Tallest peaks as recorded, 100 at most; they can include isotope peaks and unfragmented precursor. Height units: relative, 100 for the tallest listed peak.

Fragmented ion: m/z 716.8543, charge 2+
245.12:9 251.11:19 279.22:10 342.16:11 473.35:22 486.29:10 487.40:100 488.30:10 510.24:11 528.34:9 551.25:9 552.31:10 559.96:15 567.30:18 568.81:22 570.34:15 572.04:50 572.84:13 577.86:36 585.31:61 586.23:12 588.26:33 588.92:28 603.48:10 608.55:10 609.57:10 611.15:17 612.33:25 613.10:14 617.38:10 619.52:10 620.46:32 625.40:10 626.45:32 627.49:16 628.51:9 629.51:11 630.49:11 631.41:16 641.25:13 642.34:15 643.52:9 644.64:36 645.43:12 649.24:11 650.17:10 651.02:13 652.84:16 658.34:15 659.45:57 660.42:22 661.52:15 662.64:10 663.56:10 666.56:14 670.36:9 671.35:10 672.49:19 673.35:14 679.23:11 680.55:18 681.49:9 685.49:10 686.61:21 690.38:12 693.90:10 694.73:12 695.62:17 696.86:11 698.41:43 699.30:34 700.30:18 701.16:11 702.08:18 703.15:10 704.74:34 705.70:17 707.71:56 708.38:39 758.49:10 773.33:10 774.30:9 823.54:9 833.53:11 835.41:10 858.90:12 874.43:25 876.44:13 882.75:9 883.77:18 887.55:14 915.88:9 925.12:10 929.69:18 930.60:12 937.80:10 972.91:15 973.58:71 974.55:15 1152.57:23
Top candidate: DYPKKEDYIVY
Confidence: 0.99
Calculated monoisotopic mass: 1431.6922 Da
Precursor error: +1.3 ppm
Backbone bonds with an ion: 6 of 10
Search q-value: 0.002
Source protein: Urokinase-type plasminogen activator (PLAU, P00749)
Taxon: Homo sapiens
Precursor neutral mass: 1431.694 Da
Identified fragments: 251.11 = a2, 279.22 = b2, 486.29 = b4-H2O, 577.86 = y9(2+), 626.45 = b10(2+), 659.45 = y10(2+), 672.49 = y5, 707.71 = p-H2O(2+), 876.44 = b7, 1152.57 = b9

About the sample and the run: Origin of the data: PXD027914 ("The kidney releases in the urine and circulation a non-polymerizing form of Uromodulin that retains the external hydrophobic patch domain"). Sample origin: Homo sapiens. Recorded for this sample: method: Orbitrap Fusion Lumos, chymotrypsin digest, CID. Proteolytic enzyme: chymotrypsin. The fragmentation method was CID. The fragment scans are low resolution (about ±0.5 m/z).